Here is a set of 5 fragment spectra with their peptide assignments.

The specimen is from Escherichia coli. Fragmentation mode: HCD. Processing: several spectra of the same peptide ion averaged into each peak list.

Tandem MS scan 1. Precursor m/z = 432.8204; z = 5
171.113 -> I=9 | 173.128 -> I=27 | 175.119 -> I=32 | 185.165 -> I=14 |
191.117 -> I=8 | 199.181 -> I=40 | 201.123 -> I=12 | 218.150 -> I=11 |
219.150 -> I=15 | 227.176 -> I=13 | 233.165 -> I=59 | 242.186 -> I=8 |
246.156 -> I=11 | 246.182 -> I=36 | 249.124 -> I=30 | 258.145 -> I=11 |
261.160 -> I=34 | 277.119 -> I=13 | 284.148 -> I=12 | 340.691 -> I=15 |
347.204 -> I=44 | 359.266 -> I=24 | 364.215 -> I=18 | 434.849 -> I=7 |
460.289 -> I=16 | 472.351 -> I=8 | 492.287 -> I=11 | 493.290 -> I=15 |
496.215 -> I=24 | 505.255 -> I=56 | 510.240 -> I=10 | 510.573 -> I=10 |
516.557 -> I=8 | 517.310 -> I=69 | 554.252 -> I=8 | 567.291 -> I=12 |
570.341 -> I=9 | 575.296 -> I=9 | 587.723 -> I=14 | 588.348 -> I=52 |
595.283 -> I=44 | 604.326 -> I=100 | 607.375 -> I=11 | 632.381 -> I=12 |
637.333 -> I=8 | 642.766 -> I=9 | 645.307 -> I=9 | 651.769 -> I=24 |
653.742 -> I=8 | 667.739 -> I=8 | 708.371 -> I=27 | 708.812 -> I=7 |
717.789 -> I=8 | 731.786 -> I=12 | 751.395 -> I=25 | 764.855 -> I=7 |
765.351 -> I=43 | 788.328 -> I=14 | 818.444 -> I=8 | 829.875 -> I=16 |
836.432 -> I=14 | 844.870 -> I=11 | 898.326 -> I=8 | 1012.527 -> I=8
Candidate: IIKFEGC[Carbamidomethyl]YHGHADC[Carbamidomethyl]LLVK
Probability correct: 99%
Marked peaks:
171.113 -> I=9 "unknown" | 173.128 -> I=27 "unknown" | 175.119 -> I=32 "unknown" | 185.165 -> I=14 "unknown" |
191.117 -> I=8 "unknown" | 199.181 -> I=40 "a2" | 201.123 -> I=12 "unknown" | 218.150 -> I=11 "unknown" |
219.150 -> I=15 "unknown" | 227.176 -> I=13 "b2" | 233.165 -> I=59 "unknown" | 242.186 -> I=8 "unknown" |
246.156 -> I=11 "unknown" | 246.182 -> I=36 "y2" | 249.124 -> I=30 "unknown" | 258.145 -> I=11 "unknown" |
261.160 -> I=34 "unknown" | 277.119 -> I=13 "unknown" | 284.148 -> I=12 "unknown" | 340.691 -> I=15 "unknown" |
347.204 -> I=44 "unknown" | 359.266 -> I=24 "y3" | 364.215 -> I=18 "unknown" | 434.849 -> I=7 "unknown" |
460.289 -> I=16 "unknown" | 472.351 -> I=8 "y4" | 492.287 -> I=11 "unknown" | 493.290 -> I=15 "unknown" |
496.215 -> I=24 "unknown" | 505.255 -> I=56 "unknown" | 510.240 -> I=10 "b13^3" | 510.573 -> I=10 "y13^3" |
516.557 -> I=8 "unknown" | 517.310 -> I=69 "unknown" | 554.252 -> I=8 "unknown" | 567.291 -> I=12 "unknown" |
570.341 -> I=9 "unknown" | 575.296 -> I=9 "y10^2" | 587.723 -> I=14 "unknown" | 588.348 -> I=52 "unknown" |
595.283 -> I=44 "unknown" | 604.326 -> I=100 "unknown" | 607.375 -> I=11 "unknown" | 632.381 -> I=12 "y5" |
637.333 -> I=8 "unknown" | 642.766 -> I=9 "unknown" | 645.307 -> I=9 "y16^3" | 651.769 -> I=24 "unknown" |
653.742 -> I=8 "unknown" | 667.739 -> I=8 "unknown" | 708.371 -> I=27 "unknown" | 708.812 -> I=7 "unknown" |
717.789 -> I=8 "unknown" | 731.786 -> I=12 "unknown" | 751.395 -> I=25 "unknown" | 764.855 -> I=7 "b13^2" |
765.351 -> I=43 "y13^2" | 788.328 -> I=14 "unknown" | 818.444 -> I=8 "y7" | 829.875 -> I=16 "y14^2" |
836.432 -> I=14 "unknown" | 844.870 -> I=11 "b14^2" | 898.326 -> I=8 "unknown" | 1012.527 -> I=8 "y9"

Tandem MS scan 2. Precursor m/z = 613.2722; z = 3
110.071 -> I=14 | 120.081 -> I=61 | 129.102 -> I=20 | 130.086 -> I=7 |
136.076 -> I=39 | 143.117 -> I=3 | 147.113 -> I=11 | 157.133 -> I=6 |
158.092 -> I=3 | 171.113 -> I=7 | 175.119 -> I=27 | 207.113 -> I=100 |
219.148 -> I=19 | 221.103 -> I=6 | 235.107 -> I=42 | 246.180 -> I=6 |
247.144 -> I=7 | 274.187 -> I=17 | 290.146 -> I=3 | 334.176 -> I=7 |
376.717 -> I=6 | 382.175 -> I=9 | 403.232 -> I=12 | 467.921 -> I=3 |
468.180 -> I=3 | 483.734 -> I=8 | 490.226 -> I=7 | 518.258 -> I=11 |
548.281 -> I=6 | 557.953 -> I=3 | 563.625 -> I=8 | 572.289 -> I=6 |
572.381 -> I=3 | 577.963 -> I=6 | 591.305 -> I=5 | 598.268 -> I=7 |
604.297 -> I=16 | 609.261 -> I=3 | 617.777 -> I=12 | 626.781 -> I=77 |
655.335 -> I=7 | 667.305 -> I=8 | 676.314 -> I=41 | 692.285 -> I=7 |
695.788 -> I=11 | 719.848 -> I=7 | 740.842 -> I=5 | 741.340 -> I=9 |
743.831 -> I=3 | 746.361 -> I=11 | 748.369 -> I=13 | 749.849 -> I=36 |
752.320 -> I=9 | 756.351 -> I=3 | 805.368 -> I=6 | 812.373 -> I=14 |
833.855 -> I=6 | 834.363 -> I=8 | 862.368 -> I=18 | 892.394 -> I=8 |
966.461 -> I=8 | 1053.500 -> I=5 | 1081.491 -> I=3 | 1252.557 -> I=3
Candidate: IGYLC[Carbamidomethyl]SN[Deamidated]HSISDAEDR
Probability correct: 99%
Marked peaks:
110.071 -> I=14 "Imm-H" | 120.081 -> I=61 "unknown" | 129.102 -> I=20 "unknown" | 130.086 -> I=7 "unknown" |
136.076 -> I=39 "Imm-Y" | 143.117 -> I=3 "a2" | 147.113 -> I=11 "unknown" | 157.133 -> I=6 "unknown" |
158.092 -> I=3 "y1-NH3" | 171.113 -> I=7 "b2" | 175.119 -> I=27 "y1" | 207.113 -> I=100 "unknown" |
219.148 -> I=19 "unknown" | 221.103 -> I=6 "unknown" | 235.107 -> I=42 "unknown" | 246.180 -> I=6 "unknown" |
247.144 -> I=7 "unknown" | 274.187 -> I=17 "unknown" | 290.146 -> I=3 "y2" | 334.176 -> I=7 "b3" |
376.717 -> I=6 "unknown" | 382.175 -> I=9 "unknown" | 403.232 -> I=12 "unknown" | 467.921 -> I=3 "unknown" |
468.180 -> I=3 "unknown" | 483.734 -> I=8 "unknown" | 490.226 -> I=7 "y4" | 518.258 -> I=11 "unknown" |
548.281 -> I=6 "unknown" | 557.953 -> I=3 "unknown" | 563.625 -> I=8 "unknown" | 572.289 -> I=6 "unknown" |
572.381 -> I=3 "unknown" | 577.963 -> I=6 "unknown" | 591.305 -> I=5 "unknown" | 598.268 -> I=7 "unknown" |
604.297 -> I=16 "unknown" | 609.261 -> I=3 "unknown" | 617.777 -> I=12 "unknown" | 626.781 -> I=77 "unknown" |
655.335 -> I=7 "unknown" | 667.305 -> I=8 "unknown" | 676.314 -> I=41 "b6-H2O" | 692.285 -> I=7 "y6" |
695.788 -> I=11 "unknown" | 719.848 -> I=7 "unknown" | 740.842 -> I=5 "unknown" | 741.340 -> I=9 "unknown" |
743.831 -> I=3 "unknown" | 746.361 -> I=11 "unknown" | 748.369 -> I=13 "unknown" | 749.849 -> I=36 "unknown" |
752.320 -> I=9 "unknown" | 756.351 -> I=3 "unknown" | 805.368 -> I=6 "y7" | 812.373 -> I=14 "unknown" |
833.855 -> I=6 "unknown" | 834.363 -> I=8 "unknown" | 862.368 -> I=18 "unknown" | 892.394 -> I=8 "y8" |
966.461 -> I=8 "unknown" | 1053.500 -> I=5 "unknown" | 1081.491 -> I=3 "unknown" | 1252.557 -> I=3 "unknown"

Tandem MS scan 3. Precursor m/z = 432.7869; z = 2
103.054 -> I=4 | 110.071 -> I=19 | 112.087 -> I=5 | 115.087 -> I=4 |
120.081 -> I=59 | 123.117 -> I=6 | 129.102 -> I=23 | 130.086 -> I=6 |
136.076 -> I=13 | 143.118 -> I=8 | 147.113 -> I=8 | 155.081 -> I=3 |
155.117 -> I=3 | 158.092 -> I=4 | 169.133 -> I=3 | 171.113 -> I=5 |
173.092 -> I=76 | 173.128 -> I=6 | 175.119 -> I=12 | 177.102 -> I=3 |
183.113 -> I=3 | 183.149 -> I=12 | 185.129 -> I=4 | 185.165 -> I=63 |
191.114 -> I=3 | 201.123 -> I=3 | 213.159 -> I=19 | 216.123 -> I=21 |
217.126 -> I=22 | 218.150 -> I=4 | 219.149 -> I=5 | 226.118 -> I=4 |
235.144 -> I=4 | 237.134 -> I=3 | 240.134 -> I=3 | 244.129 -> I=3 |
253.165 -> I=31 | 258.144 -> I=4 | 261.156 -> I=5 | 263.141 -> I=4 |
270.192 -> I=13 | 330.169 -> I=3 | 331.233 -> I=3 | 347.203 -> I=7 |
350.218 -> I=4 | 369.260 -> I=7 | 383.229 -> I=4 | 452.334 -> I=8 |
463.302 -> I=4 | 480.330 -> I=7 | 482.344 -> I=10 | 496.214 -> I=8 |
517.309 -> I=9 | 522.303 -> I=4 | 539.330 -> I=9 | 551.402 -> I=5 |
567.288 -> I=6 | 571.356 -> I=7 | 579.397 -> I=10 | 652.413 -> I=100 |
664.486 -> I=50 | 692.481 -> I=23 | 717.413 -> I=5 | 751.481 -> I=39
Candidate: IVIRPLPG
Probability correct: 99%
Marked peaks:
103.054 -> I=4 "unknown" | 110.071 -> I=19 "unknown" | 112.087 -> I=5 "Imm-R-NH3" | 115.087 -> I=4 "unknown" |
120.081 -> I=59 "unknown" | 123.117 -> I=6 "unknown" | 129.102 -> I=23 "unknown" | 130.086 -> I=6 "unknown" |
136.076 -> I=13 "unknown" | 143.118 -> I=8 "unknown" | 147.113 -> I=8 "unknown" | 155.081 -> I=3 "y2-H2O" |
155.117 -> I=3 "unknown" | 158.092 -> I=4 "unknown" | 169.133 -> I=3 "unknown" | 171.113 -> I=5 "unknown" |
173.092 -> I=76 "y2" | 173.128 -> I=6 "unknown" | 175.119 -> I=12 "unknown" | 177.102 -> I=3 "unknown" |
183.113 -> I=3 "unknown" | 183.149 -> I=12 "unknown" | 185.129 -> I=4 "unknown" | 185.165 -> I=63 "a2" |
191.114 -> I=3 "unknown" | 201.123 -> I=3 "unknown" | 213.159 -> I=19 "b2" | 216.123 -> I=21 "unknown" |
217.126 -> I=22 "unknown" | 218.150 -> I=4 "unknown" | 219.149 -> I=5 "unknown" | 226.118 -> I=4 "unknown" |
235.144 -> I=4 "unknown" | 237.134 -> I=3 "unknown" | 240.134 -> I=3 "unknown" | 244.129 -> I=3 "unknown" |
253.165 -> I=31 "unknown" | 258.144 -> I=4 "unknown" | 261.156 -> I=5 "unknown" | 263.141 -> I=4 "unknown" |
270.192 -> I=13 "internal IR" | 330.169 -> I=3 "unknown" | 331.233 -> I=3 "unknown" | 347.203 -> I=7 "unknown" |
350.218 -> I=4 "unknown" | 369.260 -> I=7 "internal VIR" | 383.229 -> I=4 "y4" | 452.334 -> I=8 "unknown" |
463.302 -> I=4 "unknown" | 480.330 -> I=7 "internal IRPL" | 482.344 -> I=10 "b4" | 496.214 -> I=8 "unknown" |
517.309 -> I=9 "unknown" | 522.303 -> I=4 "y5-NH3" | 539.330 -> I=9 "y5" | 551.402 -> I=5 "a5" |
567.288 -> I=6 "unknown" | 571.356 -> I=7 "unknown" | 579.397 -> I=10 "b5" | 652.413 -> I=100 "y6" |
664.486 -> I=50 "a6" | 692.481 -> I=23 "b6" | 717.413 -> I=5 "unknown" | 751.481 -> I=39 "y7"

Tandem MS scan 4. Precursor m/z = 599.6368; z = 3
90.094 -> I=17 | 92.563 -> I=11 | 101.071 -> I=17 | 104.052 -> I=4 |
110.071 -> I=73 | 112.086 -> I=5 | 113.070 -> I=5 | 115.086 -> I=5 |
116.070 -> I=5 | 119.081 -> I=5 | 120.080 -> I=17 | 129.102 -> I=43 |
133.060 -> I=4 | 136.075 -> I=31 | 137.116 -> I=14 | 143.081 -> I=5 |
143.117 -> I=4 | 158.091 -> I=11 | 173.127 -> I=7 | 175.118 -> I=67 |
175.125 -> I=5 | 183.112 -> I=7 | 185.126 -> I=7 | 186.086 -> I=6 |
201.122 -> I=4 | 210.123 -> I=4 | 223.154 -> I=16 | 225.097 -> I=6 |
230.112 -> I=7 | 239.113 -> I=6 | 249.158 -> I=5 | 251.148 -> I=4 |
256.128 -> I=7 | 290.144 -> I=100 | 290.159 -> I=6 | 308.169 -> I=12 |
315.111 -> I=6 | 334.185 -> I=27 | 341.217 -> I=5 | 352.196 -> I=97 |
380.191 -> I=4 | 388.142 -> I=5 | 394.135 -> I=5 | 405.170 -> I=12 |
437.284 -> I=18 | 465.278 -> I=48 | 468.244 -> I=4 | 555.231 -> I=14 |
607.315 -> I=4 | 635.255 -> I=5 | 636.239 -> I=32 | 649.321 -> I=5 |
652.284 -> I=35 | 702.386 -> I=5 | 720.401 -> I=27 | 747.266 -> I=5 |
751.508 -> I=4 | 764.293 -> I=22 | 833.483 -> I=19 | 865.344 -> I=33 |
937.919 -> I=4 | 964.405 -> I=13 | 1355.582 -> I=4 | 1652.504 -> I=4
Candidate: ITHIPTGIVTQCQN[Deamidated]DR
Probability correct: 99%
Marked peaks:
90.094 -> I=17 "unknown" | 92.563 -> I=11 "unknown" | 101.071 -> I=17 "Imm-Q" | 104.052 -> I=4 "unknown" |
110.071 -> I=73 "Imm-H" | 112.086 -> I=5 "Imm-R-NH3" | 113.070 -> I=5 "unknown" | 115.086 -> I=5 "unknown" |
116.070 -> I=5 "unknown" | 119.081 -> I=5 "unknown" | 120.080 -> I=17 "unknown" | 129.102 -> I=43 "unknown" |
133.060 -> I=4 "unknown" | 136.075 -> I=31 "unknown" | 137.116 -> I=14 "unknown" | 143.081 -> I=5 "unknown" |
143.117 -> I=4 "unknown" | 158.091 -> I=11 "y1-NH3" | 173.127 -> I=7 "internal VT-CO" | 175.118 -> I=67 "y1" |
175.125 -> I=5 "unknown" | 183.112 -> I=7 "internal VT-H2O" | 185.126 -> I=7 "unknown" | 186.086 -> I=6 "unknown" |
201.122 -> I=4 "internal VT" | 210.123 -> I=4 "unknown" | 223.154 -> I=16 "internal HI-CO" | 225.097 -> I=6 "unknown" |
230.112 -> I=7 "internal TQ" | 239.113 -> I=6 "internal TH" | 249.158 -> I=5 "unknown" | 251.148 -> I=4 "internal HI" |
256.128 -> I=7 "internal PTG" | 290.144 -> I=100 "y2" | 290.159 -> I=6 "unknown" | 308.169 -> I=12 "unknown" |
315.111 -> I=6 "unknown" | 334.185 -> I=27 "b3-H2O" | 341.217 -> I=5 "unknown" | 352.196 -> I=97 "b3" |
380.191 -> I=4 "unknown" | 388.142 -> I=5 "y3-NH3" | 394.135 -> I=5 "unknown" | 405.170 -> I=12 "y3" |
437.284 -> I=18 "a4" | 465.278 -> I=48 "b4" | 468.244 -> I=4 "unknown" | 555.231 -> I=14 "unknown" |
607.315 -> I=4 "unknown" | 635.255 -> I=5 "unknown" | 636.239 -> I=32 "y5" | 649.321 -> I=5 "unknown" |
652.284 -> I=35 "unknown" | 702.386 -> I=5 "b7-H2O" | 720.401 -> I=27 "b7" | 747.266 -> I=5 "y6-NH3" |
751.508 -> I=4 "unknown" | 764.293 -> I=22 "y6" | 833.483 -> I=19 "b8" | 865.344 -> I=33 "y7" |
937.919 -> I=4 "unknown" | 964.405 -> I=13 "y8" | 1355.582 -> I=4 "unknown" | 1652.504 -> I=4 "unknown"

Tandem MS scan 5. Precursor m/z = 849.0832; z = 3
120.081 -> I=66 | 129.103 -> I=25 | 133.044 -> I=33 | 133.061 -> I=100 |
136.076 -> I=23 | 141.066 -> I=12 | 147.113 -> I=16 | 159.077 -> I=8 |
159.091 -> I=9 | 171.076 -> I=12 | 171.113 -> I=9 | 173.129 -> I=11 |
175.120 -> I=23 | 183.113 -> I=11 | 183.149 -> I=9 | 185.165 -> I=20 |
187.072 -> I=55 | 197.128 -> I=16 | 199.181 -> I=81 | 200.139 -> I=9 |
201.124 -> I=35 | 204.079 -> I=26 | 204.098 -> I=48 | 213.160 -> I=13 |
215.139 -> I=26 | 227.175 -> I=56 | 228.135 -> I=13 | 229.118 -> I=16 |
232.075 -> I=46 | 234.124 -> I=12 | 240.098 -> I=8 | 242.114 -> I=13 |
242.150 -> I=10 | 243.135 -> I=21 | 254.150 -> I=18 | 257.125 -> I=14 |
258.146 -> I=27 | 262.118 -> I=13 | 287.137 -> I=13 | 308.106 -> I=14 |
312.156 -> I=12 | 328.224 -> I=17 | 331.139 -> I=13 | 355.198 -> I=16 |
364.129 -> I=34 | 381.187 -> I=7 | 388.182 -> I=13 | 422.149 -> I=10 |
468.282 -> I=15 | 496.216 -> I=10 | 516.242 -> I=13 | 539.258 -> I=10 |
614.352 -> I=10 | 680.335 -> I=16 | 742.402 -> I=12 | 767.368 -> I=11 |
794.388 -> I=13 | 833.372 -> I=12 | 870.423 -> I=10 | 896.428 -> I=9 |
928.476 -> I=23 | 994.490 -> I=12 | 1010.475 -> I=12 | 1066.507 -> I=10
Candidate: IITSAQQADITVADGSHVINFC[Carbamidomethyl]AN
Probability correct: 90%
Marked peaks:
120.081 -> I=66 "Imm-F" | 129.103 -> I=25 "unknown" | 133.044 -> I=33 "Imm-C(cam)" | 133.061 -> I=100 "y1" |
136.076 -> I=23 "unknown" | 141.066 -> I=12 "unknown" | 147.113 -> I=16 "unknown" | 159.077 -> I=8 "unknown" |
159.091 -> I=9 "unknown" | 171.076 -> I=12 "unknown" | 171.113 -> I=9 "unknown" | 173.129 -> I=11 "unknown" |
175.120 -> I=23 "unknown" | 183.113 -> I=11 "unknown" | 183.149 -> I=9 "unknown" | 185.165 -> I=20 "unknown" |
187.072 -> I=55 "y2-NH3" | 197.128 -> I=16 "unknown" | 199.181 -> I=81 "a2" | 200.139 -> I=9 "unknown" |
201.124 -> I=35 "unknown" | 204.079 -> I=26 "unknown" | 204.098 -> I=48 "y2" | 213.160 -> I=13 "unknown" |
215.139 -> I=26 "unknown" | 227.175 -> I=56 "b2" | 228.135 -> I=13 "unknown" | 229.118 -> I=16 "unknown" |
232.075 -> I=46 "unknown" | 234.124 -> I=12 "unknown" | 240.098 -> I=8 "unknown" | 242.114 -> I=13 "unknown" |
242.150 -> I=10 "unknown" | 243.135 -> I=21 "unknown" | 254.150 -> I=18 "unknown" | 257.125 -> I=14 "unknown" |
258.146 -> I=27 "unknown" | 262.118 -> I=13 "unknown" | 287.137 -> I=13 "internal SAQ" | 308.106 -> I=14 "unknown" |
312.156 -> I=12 "unknown" | 328.224 -> I=17 "b3" | 331.139 -> I=13 "unknown" | 355.198 -> I=16 "unknown" |
364.129 -> I=34 "y3" | 381.187 -> I=7 "internal GSHV" | 388.182 -> I=13 "internal TSAQ" | 422.149 -> I=10 "internal NFC[Carbamidomethyl]" |
468.282 -> I=15 "b5-H2O" | 496.216 -> I=10 "unknown" | 516.242 -> I=13 "unknown" | 539.258 -> I=10 "unknown" |
614.352 -> I=10 "b6" | 680.335 -> I=16 "unknown" | 742.402 -> I=12 "unknown" | 767.368 -> I=11 "unknown" |
794.388 -> I=13 "unknown" | 833.372 -> I=12 "unknown" | 870.423 -> I=10 "unknown" | 896.428 -> I=9 "unknown" |
928.476 -> I=23 "b9" | 994.490 -> I=12 "unknown" | 1010.475 -> I=12 "unknown" | 1066.507 -> I=10 "unknown"